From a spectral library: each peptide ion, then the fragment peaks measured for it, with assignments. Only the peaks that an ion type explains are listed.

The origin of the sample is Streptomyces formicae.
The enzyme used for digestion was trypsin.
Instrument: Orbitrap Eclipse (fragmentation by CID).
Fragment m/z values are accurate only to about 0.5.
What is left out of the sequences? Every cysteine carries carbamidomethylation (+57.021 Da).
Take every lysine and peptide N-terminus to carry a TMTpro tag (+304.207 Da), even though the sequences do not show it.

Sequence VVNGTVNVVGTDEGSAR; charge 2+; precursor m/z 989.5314
376.3 [13] (a(1))
390.3 [16] (y(4))
404.3 [41] (b(1))
501.3 [6] (y(5)-H2O)
503.4 [24] (b(2))
519.3 [50] (y(5))
617.4 [22] (b(3))
634.3 [8] (y(6))
674.5 [7] (b(4))
775.5 [22] (b(5))
792.4 [54] (y(8))
856.6 [11] (b(6)-H2O)
874.6 [29] (b(6))
891.5 [38] (y(9))
971.5 [39] (b(7)-NH3)
980.6 [11] (precursor-H2O++)
1087.7 [49] (b(8))
1088.6 [7] (b(8) iso1)
1104.5 [38] (y(11))
1105.5 [6] (y(11) iso1)
1169.7 [8] (b(9)-NH3)
1186.8 [60] (b(9))
1187.7 [8] (b(9) iso1)
1203.6 [19] (y(12))
1243.8 [10] (b(10))
1304.7 [11] (y(13))
1344.7 [9] (b(11))
1361.7 [42] (y(14))
1362.7 [8] (y(14) iso1)
1441.8 [7] (b(12)-H2O)
1457.7 [6] (y(15)-H2O)
1458.7 [8] (y(15)-NH3)
1459.8 [60] (b(12))
1460.8 [11] (b(12) iso1)
1475.8 [70] (y(15))
1476.8 [14] (y(15) iso1)
1556.8 [6] (y(16)-H2O)
1557.8 [11] (y(16)-NH3)
1574.8 [100] (y(16))
1575.8 [22] (y(16) iso1)
1588.9 [19] (b(13))
1803.9 [6] (b(16))
Confidence: 99%

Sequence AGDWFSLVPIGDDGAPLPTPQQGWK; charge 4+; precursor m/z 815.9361
451.4 [12] (y(1))
524.3 [16] (y(6)++)
590.8 [36] (b(8)++)
623.3 [20] (y(8)++)
637.4 [6] (y(2))
694.4 [41] (y(3))
728.4 [27] (y(10)++)
903.9 [11] (b(15)++)
950.4 [10] (y(5) or b(6)-H2O)
1041.5 [100] (y(17)++)
1081.6 [7] (b(7))
1082.7 [6] (b(7) iso1)
1180.7 [39] (b(8))
Confidence: 99%

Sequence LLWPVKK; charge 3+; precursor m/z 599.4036
390.3 [4] (a(1))
418.3 [30] (b(1))
419.3 [4] (b(1) iso1)
442.3 [14] (y(2)++)
451.3 [11] (y(1))
531.4 [48] (b(2))
532.3 [6] (b(2) iso1)
540.4 [100] (y(4)++)
633.4 [41] (y(5)++)
673.4 [15] (b(6)++)
689.4 [5] (a(3))
690.0 [47] (y(6)++)
717.5 [56] (b(3))
718.5 [11] (b(3) iso1)
883.5 [4] (y(2))
913.6 [4] (b(5))
1079.8 [16] (y(4))
1080.7 [3] (y(4) iso1)
1265.8 [2] (y(5))
Confidence: 99%

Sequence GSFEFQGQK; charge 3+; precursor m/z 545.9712
290.2 [13] (y(2)++)
318.7 [13] (y(3)++)
382.7 [22] (y(4)++)
436.7 [68] (b(5)++)
451.3 [100] (y(1))
456.2 [27] (y(5)++)
500.8 [69] (b(6)++)
529.3 [62] (b(7)++)
539.9 [20] (precursor-H2O+++)
562.3 [4] (y(2)-NH3)
579.5 [25] (y(2))
593.4 [41] (b(8)++)
596.2 [10] (b(3))
618.4 [4] (y(3)-H2O)
619.3 [19] (y(3)-NH3)
636.4 [77] (y(3))
725.3 [95] (b(4))
726.1 [11] (b(4) iso1)
747.5 [4] (y(4)-NH3)
764.4 [6] (y(4))
872.5 [32] (b(5))
873.4 [11] (b(5) iso1)
1000.4 [11] (b(6))
Confidence: 99%

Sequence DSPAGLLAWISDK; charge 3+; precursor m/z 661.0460
423.2 [12] (b(6)++)
451.3 [62] (y(1))
476.7 [12] (y(5)++)
479.7 [30] (b(7)++)
489.3 [8] (b(2)-H2O)
515.3 [93] (b(8)++)
548.3 [27] (y(2)-H2O)
566.4 [49] (y(2))
568.8 [33] (y(7)++)
604.3 [100] (b(3))
608.3 [95] (b(9)++)
635.3 [15] (y(3)-H2O)
653.3 [89] (y(3))
654.2 [10] (y(3) iso1)
664.8 [10] (b(10)++)
708.3 [43] (b(11)++)
732.3 [6] (b(5))
766.3 [31] (y(4))
845.5 [10] (b(6))
952.6 [9] (y(5))
1029.6 [45] (b(8))
1030.5 [16] (b(8) iso1)
Confidence: 99%